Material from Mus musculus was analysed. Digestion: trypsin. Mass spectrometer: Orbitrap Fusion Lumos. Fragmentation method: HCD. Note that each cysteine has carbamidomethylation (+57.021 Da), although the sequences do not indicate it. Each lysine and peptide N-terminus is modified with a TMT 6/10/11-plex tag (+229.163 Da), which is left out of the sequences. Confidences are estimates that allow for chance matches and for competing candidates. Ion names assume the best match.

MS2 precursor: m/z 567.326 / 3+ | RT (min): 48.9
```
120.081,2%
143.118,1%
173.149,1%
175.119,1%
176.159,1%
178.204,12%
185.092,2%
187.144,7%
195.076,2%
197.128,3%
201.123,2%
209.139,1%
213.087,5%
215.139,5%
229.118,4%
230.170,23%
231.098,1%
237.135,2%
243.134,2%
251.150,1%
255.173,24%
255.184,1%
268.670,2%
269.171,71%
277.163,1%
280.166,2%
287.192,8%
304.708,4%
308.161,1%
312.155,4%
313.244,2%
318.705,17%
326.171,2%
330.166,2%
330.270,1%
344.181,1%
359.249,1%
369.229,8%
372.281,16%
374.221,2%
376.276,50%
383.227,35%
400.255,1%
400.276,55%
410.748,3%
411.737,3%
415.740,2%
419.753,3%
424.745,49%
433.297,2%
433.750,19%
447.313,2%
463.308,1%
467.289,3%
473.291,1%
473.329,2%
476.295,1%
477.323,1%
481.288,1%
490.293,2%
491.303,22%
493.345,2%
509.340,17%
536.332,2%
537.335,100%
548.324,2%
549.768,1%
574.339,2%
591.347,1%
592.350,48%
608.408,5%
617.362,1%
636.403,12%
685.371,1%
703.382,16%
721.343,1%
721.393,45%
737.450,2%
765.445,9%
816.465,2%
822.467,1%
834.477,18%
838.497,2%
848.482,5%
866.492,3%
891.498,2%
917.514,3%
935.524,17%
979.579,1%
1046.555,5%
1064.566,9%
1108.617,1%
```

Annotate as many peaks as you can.
376.276: y1 +K
491.303: y2 +D
592.350: y3 +T
721.393: y4 +E
834.477: y5 +L
935.524: y6 +T
1064.566: y7 +E
287.192: b1 +G
400.276: b2 +I
537.335: b3 +H
269.171: b3++
636.403: b4 +V
318.705: b4++
765.445: b5 +E
383.227: b5++
866.492: b6 +T
433.750: b6++
979.579: b7 +L
490.293: b7++
1108.617: b8 +E
359.249: y1-NH3
473.291: y2-H2O
574.339: y3-H2O
703.382: y4-H2O
816.465: y5-H2O
917.514: y6-H2O
1046.555: y7-H2O
374.221: b5-H2O++
848.482: b6-H2O
424.745: b6-H2O++
481.288: b7-H2O++
372.281: a2
509.340: a3
608.408: a4
737.450: a5
838.497: a6
187.144: int(TL-CO)
197.128: int(TL-H2O)
201.123: int(VE-CO)
209.139: int(HV-CO)
213.087: int(ET-H2O)
215.139: int(TL)
229.118: int(VE)
231.098: int(ET)
237.135: int(HV)
243.134: int(LE)
251.150: int(IH)
312.155: int(VET-H2O)
326.171: int(ETL-H2O)
330.166: int(VET)
344.181: int(ETL)
230.170: cleaved tag

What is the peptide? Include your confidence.
GIHVETLETDK, probability 0.99

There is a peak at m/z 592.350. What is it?
m/z 592.350 is labelled y3, which refers to the last 3 residues (TDK), charge 1+.

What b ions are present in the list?
b1, b2, b3, b4, b5, b6, b7 and b8.

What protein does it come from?
Poly(A)-specific ribonuclease PARN (Parn, Q8VDG3), residues 217 to 227.

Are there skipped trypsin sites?
None.